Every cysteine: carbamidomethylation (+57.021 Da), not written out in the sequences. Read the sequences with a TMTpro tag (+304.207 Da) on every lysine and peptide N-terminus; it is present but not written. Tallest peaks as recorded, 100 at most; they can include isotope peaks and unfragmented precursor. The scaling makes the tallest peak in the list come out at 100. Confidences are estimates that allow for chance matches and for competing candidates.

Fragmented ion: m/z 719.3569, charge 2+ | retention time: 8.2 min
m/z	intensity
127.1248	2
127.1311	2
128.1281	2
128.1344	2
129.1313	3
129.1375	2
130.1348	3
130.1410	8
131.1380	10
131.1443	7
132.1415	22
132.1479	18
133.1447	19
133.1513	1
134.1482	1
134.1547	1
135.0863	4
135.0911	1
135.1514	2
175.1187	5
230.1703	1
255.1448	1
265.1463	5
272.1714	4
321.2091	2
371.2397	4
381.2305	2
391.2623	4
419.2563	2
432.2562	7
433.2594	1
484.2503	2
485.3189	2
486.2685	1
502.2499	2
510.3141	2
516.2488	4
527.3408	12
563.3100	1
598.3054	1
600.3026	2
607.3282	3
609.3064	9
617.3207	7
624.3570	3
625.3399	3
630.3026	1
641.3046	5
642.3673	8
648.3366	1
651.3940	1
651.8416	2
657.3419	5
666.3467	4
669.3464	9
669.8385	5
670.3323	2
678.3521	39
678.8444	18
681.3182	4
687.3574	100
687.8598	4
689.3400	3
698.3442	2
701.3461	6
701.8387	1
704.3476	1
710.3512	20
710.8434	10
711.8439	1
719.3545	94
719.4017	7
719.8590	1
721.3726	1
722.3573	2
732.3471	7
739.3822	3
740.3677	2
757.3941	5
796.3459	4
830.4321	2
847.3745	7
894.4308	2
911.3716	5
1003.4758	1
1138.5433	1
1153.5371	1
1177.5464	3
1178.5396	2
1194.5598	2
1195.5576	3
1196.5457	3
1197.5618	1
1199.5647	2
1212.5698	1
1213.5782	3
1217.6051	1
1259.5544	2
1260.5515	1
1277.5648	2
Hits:
  NM(+15.99)DDDRVPR | very strong
Chemical formula: C51[13C]7H97N17[15N]2O21S; Theoretical neutral mass: 1436.7003 Da; Cleavages seen: 7 of 8; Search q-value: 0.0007; Neutral mass: 1436.699 Da; Order not fixed by the main ion series: M2-D3
Interpreted peaks: reporter (127.1248) | reporter (127.1311) | reporter (128.1281) | reporter (128.1344) | reporter (129.1313) | reporter (129.1375) | reporter (130.1348) | reporter (130.1410) | reporter (131.1380) | reporter (131.1443) | reporter (132.1415) | reporter (132.1479) | reporter (133.1447) | reporter (133.1513) | reporter (134.1482) | reporter (134.1547) | reporter (135.1514) | y1 (175.1187) | y2-NH3 (255.1448) | y2 (272.1714) | y3 (371.2397) | a1 (391.2623) | b1 (419.2563) | y4-NH3 (510.3141) | y4 (527.3408) | b3-CH4SO (617.3207) | y5-H2O (624.3570) | y5-NH3 (625.3399) | y5 (642.3673) | b3 (681.3182) | parent-CH4SO 2+ (687.3574) | parent-CH4SO 2+ M+1 (687.8598) | parent-H2O 2+ (710.3512) | parent-NH3 2+ (710.8434) | parent 2+ (719.3545) | parent 2+ M+1 (719.8590) | b4-CH4SO (732.3471) | y6-H2O (739.3822) | y6-NH3 (740.3677) | y6 (757.3941) | b4 (796.3459) | b5-CH4SO (847.3745) | b5 (911.3716) | b6-CH4SO (1003.4758)

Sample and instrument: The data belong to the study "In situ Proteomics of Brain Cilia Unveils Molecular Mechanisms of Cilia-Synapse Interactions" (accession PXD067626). Taxonomy: Mus musculus. Sample details: extract: streptavidin-enriched biotinylated proteins; fraction: fraction 1. The digesting enzyme was trypsin. Fragmented by HCD.